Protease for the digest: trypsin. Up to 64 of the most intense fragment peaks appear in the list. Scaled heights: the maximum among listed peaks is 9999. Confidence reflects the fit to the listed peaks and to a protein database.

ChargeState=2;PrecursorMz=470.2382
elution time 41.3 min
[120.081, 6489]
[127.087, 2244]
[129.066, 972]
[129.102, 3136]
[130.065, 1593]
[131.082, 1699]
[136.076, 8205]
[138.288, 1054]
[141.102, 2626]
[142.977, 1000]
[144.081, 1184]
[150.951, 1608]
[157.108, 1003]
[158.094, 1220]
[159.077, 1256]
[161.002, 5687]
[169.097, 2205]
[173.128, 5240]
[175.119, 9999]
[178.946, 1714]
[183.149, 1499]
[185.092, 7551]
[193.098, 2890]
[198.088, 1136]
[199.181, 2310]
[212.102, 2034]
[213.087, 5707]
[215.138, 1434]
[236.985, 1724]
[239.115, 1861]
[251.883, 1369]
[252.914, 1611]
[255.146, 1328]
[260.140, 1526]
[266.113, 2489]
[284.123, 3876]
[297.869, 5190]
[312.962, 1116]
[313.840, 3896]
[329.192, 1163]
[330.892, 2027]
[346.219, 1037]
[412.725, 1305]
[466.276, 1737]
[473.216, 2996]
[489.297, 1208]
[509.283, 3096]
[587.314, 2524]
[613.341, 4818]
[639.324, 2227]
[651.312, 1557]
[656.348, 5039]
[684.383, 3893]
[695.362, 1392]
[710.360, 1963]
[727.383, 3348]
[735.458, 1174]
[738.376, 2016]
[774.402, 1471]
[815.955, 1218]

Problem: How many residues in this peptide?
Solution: 7 residues.

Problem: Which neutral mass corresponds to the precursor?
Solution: In daltons, 938.462, from (m/z − 1.00728) × 2.

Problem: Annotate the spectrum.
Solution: Imm-F 120.08; Imm-Y 136.08; int(PA-CO) 141.10; y1-H2O 157.11; y1-NH3 158.09; int(PA) 169.10; y1 175.12; a2 185.09; b2 213.09; b3-H2O 266.11; b3 284.12; y2-NH3 329.19; y2 346.22; y6^2 412.73; y3 509.28; y4-NH3 639.32; y4 656.35; y5-NH3 710.36; y5 727.38

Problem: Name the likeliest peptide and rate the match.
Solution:
1) DPAFYK[+43.0058]R | high

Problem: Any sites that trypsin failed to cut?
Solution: Count: 0.

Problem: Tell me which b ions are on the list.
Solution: b2 and b3.

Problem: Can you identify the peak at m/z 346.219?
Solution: The signal at m/z 346.219 is annotated y2: the last 2 residues (KR), charge 1+.